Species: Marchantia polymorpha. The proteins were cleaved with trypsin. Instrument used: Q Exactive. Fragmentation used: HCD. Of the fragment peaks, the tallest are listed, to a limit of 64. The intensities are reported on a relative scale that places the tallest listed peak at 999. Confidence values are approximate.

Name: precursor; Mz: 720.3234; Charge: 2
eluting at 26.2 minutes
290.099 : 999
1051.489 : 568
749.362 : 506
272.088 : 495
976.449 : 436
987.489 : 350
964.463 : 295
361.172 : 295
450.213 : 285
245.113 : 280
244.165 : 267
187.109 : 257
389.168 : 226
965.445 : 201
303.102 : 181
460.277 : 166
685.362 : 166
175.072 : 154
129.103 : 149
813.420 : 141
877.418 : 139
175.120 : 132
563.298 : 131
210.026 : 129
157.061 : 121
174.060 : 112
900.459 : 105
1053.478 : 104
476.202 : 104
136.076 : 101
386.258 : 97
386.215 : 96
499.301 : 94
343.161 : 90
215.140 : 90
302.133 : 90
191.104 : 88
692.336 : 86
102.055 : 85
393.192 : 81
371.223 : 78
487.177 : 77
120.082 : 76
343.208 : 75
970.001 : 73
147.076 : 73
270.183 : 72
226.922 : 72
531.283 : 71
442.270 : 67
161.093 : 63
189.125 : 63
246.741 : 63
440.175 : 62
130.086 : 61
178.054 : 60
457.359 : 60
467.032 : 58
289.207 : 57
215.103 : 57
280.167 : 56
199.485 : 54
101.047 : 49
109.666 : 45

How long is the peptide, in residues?
Peptide length = 14 residues.

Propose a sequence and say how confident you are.
SSDVSSQGEIGM[Oxidation]AR, very high, 99%

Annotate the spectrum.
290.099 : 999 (b3)
1051.489 : 568 (y10)
749.362 : 506 (y7)
272.088 : 495 (b3-H2O)
976.449 : 436 (?)
987.489 : 350 (y10-CH4SO)
964.463 : 295 (y9)
361.172 : 295 (a4)
450.213 : 285 (y4)
245.113 : 280 (?)
244.165 : 267 (?)
187.109 : 257 (int VS)
389.168 : 226 (b4)
965.445 : 201 (?)
303.102 : 181 (?)
460.277 : 166 (?)
685.362 : 166 (y7-CH4SO)
175.072 : 154 (b2)
129.103 : 149 (?)
813.420 : 141 (y8-CH4SO)
877.418 : 139 (y8)
175.120 : 132 (y1)
563.298 : 131 (y5)
210.026 : 129 (?)
157.061 : 121 (b2-H2O)
174.060 : 112 (?)
900.459 : 105 (y9-CH4SO)
1053.478 : 104 (?)
476.202 : 104 (b5)
136.076 : 101 (?)
386.258 : 97 (?)
386.215 : 96 (y4-CH4SO)
499.301 : 94 (y5-CH4SO)
343.161 : 90 (?)
215.140 : 90 (?)
302.133 : 90 (int SDV)
191.104 : 88 (?)
692.336 : 86 (y6)
102.055 : 85 (immonium E)
393.192 : 81 (y3)
371.223 : 78 (?)
487.177 : 77 (?)
120.082 : 76 (?)
343.208 : 75 (?)
970.001 : 73 (?)
147.076 : 73 (a2)
270.183 : 72 (?)
226.922 : 72 (?)
531.283 : 71 (?)
442.270 : 67 (?)
161.093 : 63 (?)
189.125 : 63 (?)
246.741 : 63 (?)
440.175 : 62 (?)
130.086 : 61 (?)
178.054 : 60 (?)
457.359 : 60 (?)
467.032 : 58 (?)
289.207 : 57 (?)
215.103 : 57 (int DV)
280.167 : 56 (?)
199.485 : 54 (?)
101.047 : 49 (?)
109.666 : 45 (?)

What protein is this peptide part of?
ABC transporter domain-containing protein (AXG93_673s1320, A0A176WKS9), residues 863 to 876.

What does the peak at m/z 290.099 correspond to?
Ion b3 is the peak at m/z 290.099: the first 3 residues (SSD), charge 1+.

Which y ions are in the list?
y1, y3, y4, y5, y6, y7, y8, y9 and y10.

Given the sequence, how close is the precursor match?
The calculated m/z is 720.3252, so the error is -2.5 ppm.